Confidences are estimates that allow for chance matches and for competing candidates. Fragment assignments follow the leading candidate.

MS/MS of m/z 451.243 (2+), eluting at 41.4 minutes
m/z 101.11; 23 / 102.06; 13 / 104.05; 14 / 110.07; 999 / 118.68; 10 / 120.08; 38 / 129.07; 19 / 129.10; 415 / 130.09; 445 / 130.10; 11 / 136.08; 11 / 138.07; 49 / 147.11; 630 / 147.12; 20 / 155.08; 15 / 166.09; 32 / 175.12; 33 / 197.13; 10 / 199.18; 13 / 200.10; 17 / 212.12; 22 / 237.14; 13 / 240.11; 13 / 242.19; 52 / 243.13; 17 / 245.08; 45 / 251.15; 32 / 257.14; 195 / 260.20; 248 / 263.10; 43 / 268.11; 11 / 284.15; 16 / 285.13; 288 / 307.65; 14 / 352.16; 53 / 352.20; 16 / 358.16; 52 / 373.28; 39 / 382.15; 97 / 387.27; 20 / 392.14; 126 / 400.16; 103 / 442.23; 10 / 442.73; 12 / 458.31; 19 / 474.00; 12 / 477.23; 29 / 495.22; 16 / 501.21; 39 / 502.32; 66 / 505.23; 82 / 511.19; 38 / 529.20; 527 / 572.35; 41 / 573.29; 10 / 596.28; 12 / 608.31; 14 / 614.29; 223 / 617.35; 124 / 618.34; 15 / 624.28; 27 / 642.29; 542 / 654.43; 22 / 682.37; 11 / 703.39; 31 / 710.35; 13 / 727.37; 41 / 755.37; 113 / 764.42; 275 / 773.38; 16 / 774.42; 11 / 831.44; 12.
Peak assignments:
- y1 +K, 147.11
- y2 +L, 260.20
- y3 +I, 373.28
- y4 +E, 502.32
- y5 +D, 617.35
- y6 +F, 764.42
- b2 +HF, 285.13
- b3 +D, 400.16
- b4 +E, 529.20
- b5 +I, 642.29
- b6 +L, 755.37
- y1-H2O, 129.10
- y1-NH3, 130.09
- y2-H2O, 242.19
- b3-H2O, 382.15
- b4-H2O, 511.19
- b5-H2O, 624.28
- a2, 257.14
- a4, 501.21
- a5, 614.29
- a6, 727.37
- parent-H2O^2, 442.23
- parent-NH3^2, 442.73
- internal EI, 243.13
- internal DE, 245.08
- internal FD, 263.10
- internal DEI, 358.16
- internal FDE, 392.14
- internal FDEI, 505.23
- imm. K, 101.11
- imm. E, 102.06
- imm. H, 110.07
- imm. F, 120.08
Leading candidate: HFDEILK 99%
Modified residues: none
Share of listed intensity explained: 89%
Precursor neutral mass: 900.471 Da
Stretches of unproven order: none

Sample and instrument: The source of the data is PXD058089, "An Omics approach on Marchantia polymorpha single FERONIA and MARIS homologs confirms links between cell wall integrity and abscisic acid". Source organism: Marchantia polymorpha. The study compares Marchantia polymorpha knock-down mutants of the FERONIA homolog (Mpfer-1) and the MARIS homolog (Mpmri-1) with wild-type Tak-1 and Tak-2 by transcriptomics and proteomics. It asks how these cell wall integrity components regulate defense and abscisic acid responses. Recorded for this sample: run type: fraction series; material: thallus with rhizoids; pooled conditions: Tak-1, Tak-2, Mpfer-1, Mpmri-1; extract: strong cation exchange fractionation; fraction: SCX fraction 8. Enzyme used for proteolysis: trypsin. The instrument in this experiment was Q Exactive Plus; ions were fragmented by HCD.